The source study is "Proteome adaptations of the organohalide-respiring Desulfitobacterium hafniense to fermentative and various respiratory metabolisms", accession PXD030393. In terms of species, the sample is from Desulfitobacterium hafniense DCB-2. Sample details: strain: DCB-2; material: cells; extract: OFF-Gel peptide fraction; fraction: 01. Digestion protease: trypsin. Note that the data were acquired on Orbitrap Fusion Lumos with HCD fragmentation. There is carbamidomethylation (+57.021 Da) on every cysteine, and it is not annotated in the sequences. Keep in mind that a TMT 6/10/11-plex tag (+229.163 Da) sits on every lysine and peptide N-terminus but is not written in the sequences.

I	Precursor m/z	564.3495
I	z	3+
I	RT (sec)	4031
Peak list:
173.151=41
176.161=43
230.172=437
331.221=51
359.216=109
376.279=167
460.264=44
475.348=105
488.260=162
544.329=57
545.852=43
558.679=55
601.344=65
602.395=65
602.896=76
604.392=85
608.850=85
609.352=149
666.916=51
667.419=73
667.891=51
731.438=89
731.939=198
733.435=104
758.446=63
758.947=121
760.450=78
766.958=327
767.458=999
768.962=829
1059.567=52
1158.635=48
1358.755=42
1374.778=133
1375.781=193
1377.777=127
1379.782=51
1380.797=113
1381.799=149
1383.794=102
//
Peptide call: EEIKEEVK
Match confidence: 99%
Chemical formula: C67[13C]12H134N13[15N]3O23; Calculated mass: 1690.0121 Da; Precursor error: +8.6 ppm; Share of listed intensity explained: 31%; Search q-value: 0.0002; Organism: Desulfitobacterium hafniense; Neutral mass: 1690.027 Da; Residues the ladder does not order: none
Assigned peaks: 230.172 -> tag ion, 376.279 -> y_1, 488.260 -> b_2, 359.216 -> b_1, 475.348 -> y_2, 733.435 -> y_4, 604.392 -> y_3, 608.850 -> b_6++, 602.896 -> y_6++ iso1, 667.419 -> y_7++ iso1, 602.395 -> y_6++, 601.344 -> b_3, 544.329 -> b_5++, 558.679 -> precursor-NH3+++, 331.221 -> a_1, 666.916 -> y_7++, 460.264 -> a_2, 545.852 -> y_5++